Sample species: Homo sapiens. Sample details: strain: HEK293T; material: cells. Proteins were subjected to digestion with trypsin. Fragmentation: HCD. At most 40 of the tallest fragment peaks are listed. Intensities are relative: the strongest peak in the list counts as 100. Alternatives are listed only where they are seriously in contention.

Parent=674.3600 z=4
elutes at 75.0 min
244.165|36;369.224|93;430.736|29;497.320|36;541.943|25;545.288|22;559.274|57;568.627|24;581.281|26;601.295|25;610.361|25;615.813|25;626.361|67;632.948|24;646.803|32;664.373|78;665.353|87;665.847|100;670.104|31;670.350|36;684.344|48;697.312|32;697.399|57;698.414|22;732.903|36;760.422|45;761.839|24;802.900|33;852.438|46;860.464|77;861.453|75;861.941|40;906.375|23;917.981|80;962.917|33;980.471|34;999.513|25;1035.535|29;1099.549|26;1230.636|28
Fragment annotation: 369.224: y3 | 430.736: y7(2+) | 497.320: y4 | 559.274: b9(2+) | 601.295: b5 | 615.813: b10(2+) | 626.361: y5 | 664.373: y12(2+) | 670.104: precursor-NH3(4+) | 670.350: precursor-NH3(4+)+i | 684.344: b11(2+) | 697.399: y6 | 732.903: y13(2+) | 802.900: b14-H2O(2+) | 852.438: b15-H2O(2+) | 860.464: y7 | 917.981: b16(2+) | 980.471: b8 | 999.513: b17(2+) | 1099.549: b19(2+) | 1230.636: b10
Ranked matches:
  TIRDDHELHIHPASVLYAEKPPR (prob. 99%)
Molecular formula: C120H188N36O35
Monoisotopic mass: 2693.4038 Da
Cleavages seen: 10 of 22
Protein match: Probable ATP-dependent RNA helicase DHX35 (DHX35, Q9H5Z1)
Organism: Homo sapiens
Precursor neutral mass: 2693.411 Da
Order taken from the database: T1-D5, H6-L8, P12-L16, P21-R23